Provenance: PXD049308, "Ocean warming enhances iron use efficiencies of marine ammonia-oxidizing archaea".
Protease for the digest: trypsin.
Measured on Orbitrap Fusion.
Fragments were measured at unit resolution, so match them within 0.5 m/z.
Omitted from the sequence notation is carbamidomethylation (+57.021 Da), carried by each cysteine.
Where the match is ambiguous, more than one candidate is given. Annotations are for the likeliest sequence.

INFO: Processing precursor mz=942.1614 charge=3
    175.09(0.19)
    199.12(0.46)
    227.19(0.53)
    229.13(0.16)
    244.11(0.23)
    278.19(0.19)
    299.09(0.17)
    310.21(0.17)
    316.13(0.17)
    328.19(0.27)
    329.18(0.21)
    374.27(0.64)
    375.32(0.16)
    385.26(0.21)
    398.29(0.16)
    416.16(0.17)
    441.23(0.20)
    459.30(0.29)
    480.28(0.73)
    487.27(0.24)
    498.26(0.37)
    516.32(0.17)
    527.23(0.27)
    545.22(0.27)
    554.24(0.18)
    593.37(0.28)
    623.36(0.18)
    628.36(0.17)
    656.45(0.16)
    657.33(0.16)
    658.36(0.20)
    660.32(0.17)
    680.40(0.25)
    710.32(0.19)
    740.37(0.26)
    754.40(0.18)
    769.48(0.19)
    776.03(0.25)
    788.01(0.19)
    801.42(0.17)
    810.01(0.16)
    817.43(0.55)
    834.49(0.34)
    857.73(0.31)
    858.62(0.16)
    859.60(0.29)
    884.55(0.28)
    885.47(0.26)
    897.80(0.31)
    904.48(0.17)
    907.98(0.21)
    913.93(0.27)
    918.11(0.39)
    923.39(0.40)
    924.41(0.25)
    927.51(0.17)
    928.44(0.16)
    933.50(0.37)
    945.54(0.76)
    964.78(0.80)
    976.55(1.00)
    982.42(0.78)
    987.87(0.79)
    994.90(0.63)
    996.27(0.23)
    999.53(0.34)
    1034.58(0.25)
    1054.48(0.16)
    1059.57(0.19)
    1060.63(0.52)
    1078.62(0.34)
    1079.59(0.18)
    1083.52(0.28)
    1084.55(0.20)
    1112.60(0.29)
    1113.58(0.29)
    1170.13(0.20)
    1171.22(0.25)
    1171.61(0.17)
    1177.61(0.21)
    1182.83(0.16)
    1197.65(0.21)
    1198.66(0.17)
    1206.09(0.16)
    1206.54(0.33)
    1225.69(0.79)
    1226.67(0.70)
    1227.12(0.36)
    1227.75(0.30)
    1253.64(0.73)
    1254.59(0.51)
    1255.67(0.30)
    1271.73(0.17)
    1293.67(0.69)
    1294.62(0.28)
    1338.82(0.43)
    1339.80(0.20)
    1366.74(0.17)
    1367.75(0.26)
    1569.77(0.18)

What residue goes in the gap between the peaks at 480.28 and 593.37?
With a residue mass of 113.08, leucine or isoleucine (L/I) matches the gap of 113.09.

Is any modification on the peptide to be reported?
No, nothing to report.

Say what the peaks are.
480.28 -> y4+; 1293.67 -> y11+; 374.27 -> b3+; 227.19 -> b2+; 199.12 -> a2+; 1078.62 -> y9+; 1206.54 -> y10+; 1294.62 -> y11+ M+1; 593.37 -> y5+; 487.27 -> b4+; 278.19 -> y2+; 1569.77 -> y13+; 1079.59 -> y9+ M+1; 927.51 -> b8+; 628.36 -> b12++; 810.01 -> b15++; 375.32 -> b3+ M+1

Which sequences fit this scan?
ILFLPETIGSIAYLSQNEELISDMK
Reliability: confident, 99%

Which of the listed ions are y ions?
y2, y4, y5, y9, y10, y11 and y13.